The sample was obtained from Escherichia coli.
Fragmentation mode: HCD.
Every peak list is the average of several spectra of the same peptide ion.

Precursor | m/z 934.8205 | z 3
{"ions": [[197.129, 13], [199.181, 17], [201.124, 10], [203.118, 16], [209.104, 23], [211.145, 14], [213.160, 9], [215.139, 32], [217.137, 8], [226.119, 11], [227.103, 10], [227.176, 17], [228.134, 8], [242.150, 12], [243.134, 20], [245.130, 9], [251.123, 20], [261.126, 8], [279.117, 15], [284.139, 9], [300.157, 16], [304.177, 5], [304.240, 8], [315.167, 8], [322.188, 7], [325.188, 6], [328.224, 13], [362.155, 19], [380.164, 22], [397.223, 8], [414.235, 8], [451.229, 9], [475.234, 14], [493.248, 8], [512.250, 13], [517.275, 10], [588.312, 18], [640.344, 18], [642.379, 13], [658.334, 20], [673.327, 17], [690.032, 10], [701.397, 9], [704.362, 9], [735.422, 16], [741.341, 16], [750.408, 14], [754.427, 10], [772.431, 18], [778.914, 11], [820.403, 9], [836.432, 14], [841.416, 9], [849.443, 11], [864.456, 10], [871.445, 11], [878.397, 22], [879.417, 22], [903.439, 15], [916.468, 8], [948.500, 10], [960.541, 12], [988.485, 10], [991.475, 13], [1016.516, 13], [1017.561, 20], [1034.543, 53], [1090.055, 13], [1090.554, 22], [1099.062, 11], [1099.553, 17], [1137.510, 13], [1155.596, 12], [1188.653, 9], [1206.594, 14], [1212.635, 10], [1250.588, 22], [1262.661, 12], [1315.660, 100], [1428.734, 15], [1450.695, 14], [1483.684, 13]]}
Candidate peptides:
* FMTLLEPWLDKLPGAVLHC(cam)FTGTR [0.99]
Mods: carbamidomethylation on C19
Calculated monoisotopic mass: 2801.4397 Da
Backbone bonds with an ion: 13 of 23
Source protein: 3'-5' ssDNA/RNA exonuclease TatD (tatD, P27859)
Location: 135-158
Organism: Escherichia coli
Peak identities:
741.341	y6
878.397	y7
991.475	y8
1090.554	y9
1315.660	y12
658.334	y12++
1428.734	y13
778.914	y14++
836.432	y15++
1034.543	y18++
1099.062	y19++
1155.596	y20++
1262.661	y22++
279.117	b2
380.164	b3
493.248	b4
209.104	y4-NH3++
1090.055	y19-H2O++
362.155	b3-H2O
475.234	b4-H2O
588.312	b5-H2O
251.123	a2
197.129	int. TL-H2O
199.181	int. LL-CO
211.145	int. LP
213.160	int. VL
215.139	int. TL
226.119	int. PGA
227.103	int. EP
227.176	int. LL
228.134	int. GAV
243.134	int. LE
284.139	int. PW
325.188	int. PGAV
328.224	int. TLL
397.223	int. PWL
512.250	int. PWLD
640.344	int. PWLDK
1099.553	y19++ isotope